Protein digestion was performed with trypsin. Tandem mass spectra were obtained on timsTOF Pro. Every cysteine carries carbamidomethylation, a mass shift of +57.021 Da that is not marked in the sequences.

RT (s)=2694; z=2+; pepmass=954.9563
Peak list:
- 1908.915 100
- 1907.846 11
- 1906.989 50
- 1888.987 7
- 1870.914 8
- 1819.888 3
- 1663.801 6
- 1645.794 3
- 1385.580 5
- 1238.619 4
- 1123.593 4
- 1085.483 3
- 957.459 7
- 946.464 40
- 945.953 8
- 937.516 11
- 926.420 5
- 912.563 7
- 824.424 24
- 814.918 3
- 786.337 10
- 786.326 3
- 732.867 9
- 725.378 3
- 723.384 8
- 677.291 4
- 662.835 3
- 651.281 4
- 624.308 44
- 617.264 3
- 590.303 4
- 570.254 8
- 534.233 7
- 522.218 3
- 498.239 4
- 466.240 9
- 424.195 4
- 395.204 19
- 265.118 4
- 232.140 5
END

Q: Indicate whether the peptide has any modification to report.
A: No reportable modification.

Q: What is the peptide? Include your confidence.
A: YTGTFTDWLTVSAAYGR - near certain, 99%

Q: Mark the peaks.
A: y(2) 232.140, y(3) 395.204, y(4) 466.240, y(6) 624.308, y(7) 723.384, y(8) 824.424, y(9) 937.516, y(10) 1123.593, y(11) 1238.619, b(2) 265.118, b(5) 570.254, b(7) 786.326, b(9) 1085.483, precursor-H2O^2+ 945.953, precursor 1908.915

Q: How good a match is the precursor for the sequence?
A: With a calculated m/z of 954.9600, the error comes to -3.8 ppm.

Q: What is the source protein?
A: OAR protein (CCNA_00974, A0A0H3C6X0), residues 412 to 428.